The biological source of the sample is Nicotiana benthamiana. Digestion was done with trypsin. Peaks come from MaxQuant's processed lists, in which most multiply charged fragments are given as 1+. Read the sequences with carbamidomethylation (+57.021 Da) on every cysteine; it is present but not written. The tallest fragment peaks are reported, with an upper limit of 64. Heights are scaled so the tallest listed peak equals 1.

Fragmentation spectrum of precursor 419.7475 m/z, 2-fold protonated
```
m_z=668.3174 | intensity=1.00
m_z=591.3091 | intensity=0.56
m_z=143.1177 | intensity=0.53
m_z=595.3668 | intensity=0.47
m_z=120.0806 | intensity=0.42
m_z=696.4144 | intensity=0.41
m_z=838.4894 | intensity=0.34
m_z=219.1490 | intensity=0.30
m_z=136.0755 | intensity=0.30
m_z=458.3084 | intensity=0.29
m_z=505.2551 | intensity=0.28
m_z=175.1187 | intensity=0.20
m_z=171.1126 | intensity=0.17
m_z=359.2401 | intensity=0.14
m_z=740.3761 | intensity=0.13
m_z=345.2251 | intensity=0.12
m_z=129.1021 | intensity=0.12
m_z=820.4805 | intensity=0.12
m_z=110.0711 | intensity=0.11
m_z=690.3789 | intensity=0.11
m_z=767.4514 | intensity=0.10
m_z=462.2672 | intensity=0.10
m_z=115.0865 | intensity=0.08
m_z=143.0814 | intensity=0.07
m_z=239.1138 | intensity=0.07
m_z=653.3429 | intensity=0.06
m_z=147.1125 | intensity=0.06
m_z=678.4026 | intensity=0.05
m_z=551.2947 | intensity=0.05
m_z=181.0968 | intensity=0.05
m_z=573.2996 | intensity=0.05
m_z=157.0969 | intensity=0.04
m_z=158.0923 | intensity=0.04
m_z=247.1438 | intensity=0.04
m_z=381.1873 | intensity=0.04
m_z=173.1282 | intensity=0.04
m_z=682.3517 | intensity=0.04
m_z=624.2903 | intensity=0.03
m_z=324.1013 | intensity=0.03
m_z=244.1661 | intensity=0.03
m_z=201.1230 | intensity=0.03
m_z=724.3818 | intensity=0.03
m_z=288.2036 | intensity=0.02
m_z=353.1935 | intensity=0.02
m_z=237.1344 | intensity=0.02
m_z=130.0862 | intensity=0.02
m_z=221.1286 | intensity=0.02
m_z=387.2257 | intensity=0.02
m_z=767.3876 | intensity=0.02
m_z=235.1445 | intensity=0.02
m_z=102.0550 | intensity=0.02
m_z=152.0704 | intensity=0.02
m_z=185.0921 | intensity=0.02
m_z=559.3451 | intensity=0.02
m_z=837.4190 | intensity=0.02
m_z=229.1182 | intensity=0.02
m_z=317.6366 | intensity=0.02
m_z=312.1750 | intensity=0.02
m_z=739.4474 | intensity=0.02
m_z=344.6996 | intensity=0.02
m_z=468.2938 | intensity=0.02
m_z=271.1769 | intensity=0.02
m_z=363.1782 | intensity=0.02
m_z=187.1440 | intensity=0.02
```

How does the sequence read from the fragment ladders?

The precursor ion (m/z 419.7475, charge 2+) has a neutral mass of 837.480 Da.

y series, C-terminal residue first, counted from water plus a proton (19.018):
y1 175.1187: +156.1009 = R
y2 288.2036: +113.0849 = L/I
y3 359.2401: +71.0365 = A
y4 458.3084: +99.0683 = V
y5 595.3668: +137.0584 = H
y6 696.4144: +101.0476 = T
y7 767.4514: +71.0370 = A
From the end of the y ladder to the whole peptide (MH+): 71.04 = A

The b ions, taken from the N-terminus, build up from a proton (1.007):
b2 143.0814: +142.0741 = possibly A + A
b4 381.1873: +238.1059 = possibly H + T
b6 551.2947: +170.1074 = possibly A + V, or G + L/I
(MH+ - H2O) less the final b ion: 269.18 = possibly L/I + R

For the matched peptide, AATHVALR, the calculated mass is 837.482 Da. Telling L from I takes more than these masses.

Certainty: 99%
Peaks accounted for: 175.1187: y1, 288.2036: y2, 359.2401: y3, 458.3084: y4, 595.3668: y5, 696.4144: y6, 767.4514: y7, 143.0814: b2, 381.1873: b4, 551.2947: b6, 158.0923: y1-NH3, 271.1769: y2-NH3, 678.4026: y6-H2O, 363.1782: b4-H2O, 115.0865: a2, 353.1935: a4, 838.4894: precursor, 110.0711: Imm-H